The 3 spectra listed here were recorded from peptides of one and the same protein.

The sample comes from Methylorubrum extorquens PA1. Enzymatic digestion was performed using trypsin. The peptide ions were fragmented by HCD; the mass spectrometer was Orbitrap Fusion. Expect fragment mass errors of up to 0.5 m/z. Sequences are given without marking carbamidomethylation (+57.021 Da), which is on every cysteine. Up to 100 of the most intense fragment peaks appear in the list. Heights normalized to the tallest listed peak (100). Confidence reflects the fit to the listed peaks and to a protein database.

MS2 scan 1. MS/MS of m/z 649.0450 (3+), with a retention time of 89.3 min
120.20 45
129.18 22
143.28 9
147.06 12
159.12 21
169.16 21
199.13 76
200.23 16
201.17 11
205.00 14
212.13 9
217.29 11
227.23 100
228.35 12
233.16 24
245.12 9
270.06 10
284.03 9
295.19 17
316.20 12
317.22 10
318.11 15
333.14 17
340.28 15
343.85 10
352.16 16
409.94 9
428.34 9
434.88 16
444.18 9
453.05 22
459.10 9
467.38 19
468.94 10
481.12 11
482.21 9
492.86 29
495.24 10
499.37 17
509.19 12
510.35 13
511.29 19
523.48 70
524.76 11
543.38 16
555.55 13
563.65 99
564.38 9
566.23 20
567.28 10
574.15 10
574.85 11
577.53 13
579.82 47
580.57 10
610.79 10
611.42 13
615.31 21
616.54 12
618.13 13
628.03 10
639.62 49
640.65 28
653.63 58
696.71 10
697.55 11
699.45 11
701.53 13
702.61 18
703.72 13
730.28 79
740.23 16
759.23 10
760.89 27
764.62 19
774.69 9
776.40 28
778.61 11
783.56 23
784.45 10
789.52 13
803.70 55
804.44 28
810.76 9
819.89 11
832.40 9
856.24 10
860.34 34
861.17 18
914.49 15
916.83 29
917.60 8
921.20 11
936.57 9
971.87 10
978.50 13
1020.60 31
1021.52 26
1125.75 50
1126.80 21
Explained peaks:
| m/z | ion |
|---|---|
| 147.06 | y1 +K |
| 914.49 | y8 |
| 1125.75 | y10 +PN |
| 563.65 | y10^2 |
| 628.03 | y11^2 +E |
| 701.53 | y12^2 +F |
| 730.28 | y13^2 +G |
| 803.70 | y14^2 +F |
| 860.34 | y15^2 +L |
| 916.83 | y16^2 +L |
| 227.23 | b2 +IL |
| 340.28 | b3 +L |
| 199.13 | a2 |
| 120.20 | imm. F |
| 1126.80 | y10 13C |
Proposed peptides:
1) ILLFGFEPNGLKDQLLK	almost certain, 99%

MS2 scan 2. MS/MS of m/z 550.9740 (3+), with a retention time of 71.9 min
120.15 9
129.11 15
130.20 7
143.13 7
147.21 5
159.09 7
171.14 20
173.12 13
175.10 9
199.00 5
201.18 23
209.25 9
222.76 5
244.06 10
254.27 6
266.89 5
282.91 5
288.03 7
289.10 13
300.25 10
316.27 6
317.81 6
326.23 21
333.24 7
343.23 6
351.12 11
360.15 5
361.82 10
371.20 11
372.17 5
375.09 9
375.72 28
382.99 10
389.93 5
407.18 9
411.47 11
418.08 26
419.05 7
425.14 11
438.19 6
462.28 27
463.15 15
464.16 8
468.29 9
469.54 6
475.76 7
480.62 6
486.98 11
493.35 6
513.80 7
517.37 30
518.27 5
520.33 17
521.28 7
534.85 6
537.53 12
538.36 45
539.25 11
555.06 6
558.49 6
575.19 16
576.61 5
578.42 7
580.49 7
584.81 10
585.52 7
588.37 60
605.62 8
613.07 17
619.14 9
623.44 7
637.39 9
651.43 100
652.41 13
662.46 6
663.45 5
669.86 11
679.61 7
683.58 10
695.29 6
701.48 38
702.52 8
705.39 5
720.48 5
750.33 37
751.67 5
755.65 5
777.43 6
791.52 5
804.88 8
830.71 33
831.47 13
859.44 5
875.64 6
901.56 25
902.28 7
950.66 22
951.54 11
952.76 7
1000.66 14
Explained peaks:
| m/z | ion |
|---|---|
| 147.21 | y1 +K |
| 289.10 | y3 +AA |
| 517.37 | y5 +VE |
| 588.37 | y6 +A |
| 701.48 | y7 +I |
| 830.71 | y8 +E |
| 901.56 | y9 +A |
| 1000.66 | y10 +V |
| 209.25 | b2 +HA |
| 425.14 | b4 +DT |
| 538.36 | b5 +L |
| 651.43 | b6 +I |
| 326.23 | b6^2 |
| 750.33 | b7 +V |
| 375.72 | b7^2 |
| 411.47 | b8^2 +A |
| 950.66 | b9 +E |
| 129.11 | y1-H2O |
| 201.18 | y2-NH3 |
| 407.18 | b4-H2O |
| 520.33 | b5-H2O |
| 518.27 | y5 13C |
| 521.28 | b5-H2O 13C |
| 539.25 | b5 13C |
| 652.41 | b6 13C |
| 702.52 | y7 13C |
| 951.54 | b9 13C |
Proposed peptides:
1) HADTLIVAEIAVEAAK	almost certain, 99%

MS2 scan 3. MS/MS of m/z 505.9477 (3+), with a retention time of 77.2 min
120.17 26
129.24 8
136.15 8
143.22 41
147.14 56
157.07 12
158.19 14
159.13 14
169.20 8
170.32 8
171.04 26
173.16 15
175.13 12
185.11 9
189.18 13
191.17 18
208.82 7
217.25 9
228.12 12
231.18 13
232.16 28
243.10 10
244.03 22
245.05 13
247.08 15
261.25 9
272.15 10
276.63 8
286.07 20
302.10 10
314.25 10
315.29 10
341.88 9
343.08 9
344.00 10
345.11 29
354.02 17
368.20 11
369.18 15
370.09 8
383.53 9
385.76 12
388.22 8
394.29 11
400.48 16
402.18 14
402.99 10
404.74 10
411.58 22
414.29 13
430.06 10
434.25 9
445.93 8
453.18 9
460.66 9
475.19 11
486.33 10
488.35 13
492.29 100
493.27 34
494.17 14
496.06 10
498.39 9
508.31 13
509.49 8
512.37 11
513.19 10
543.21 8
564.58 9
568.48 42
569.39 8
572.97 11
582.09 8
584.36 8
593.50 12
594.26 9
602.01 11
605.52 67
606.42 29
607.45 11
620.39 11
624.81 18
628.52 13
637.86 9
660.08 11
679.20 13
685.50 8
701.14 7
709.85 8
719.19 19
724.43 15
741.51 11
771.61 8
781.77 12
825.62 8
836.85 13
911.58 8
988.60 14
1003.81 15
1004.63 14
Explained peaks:
| m/z | ion |
|---|---|
| 175.13 | y1 +R |
| 232.16 | y2 +G |
| 345.11 | y3 +L |
| 492.29 | y4 +F |
| 605.52 | y5 +L |
| 171.04 | b2 +AV |
| 286.07 | b3 +D |
| 343.08 | b4 +G |
| 414.29 | b5 +A |
| 314.25 | b8^2 +VGG |
| 911.58 | b11 +GNL |
| 143.22 | a2 |
| 120.17 | imm. F |
| 493.27 | y4 13C |
| 606.42 | y5 13C |
Proposed peptides:
1) AVDGAVGGGNLLFLGR	almost certain, 99%

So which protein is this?
Formylmethanofuran--tetrahydromethanopterin formyltransferase (ffsA, A0ABF7PFI7).

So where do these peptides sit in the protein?
ILLFGFEPNGLKDQLLK (77-93), AVDGAVGGGNLLFLGR (164-179), HADTLIVAEIAVEAAK (181-196).

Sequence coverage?
They cover 16% of the protein, 49 of its 311 residues.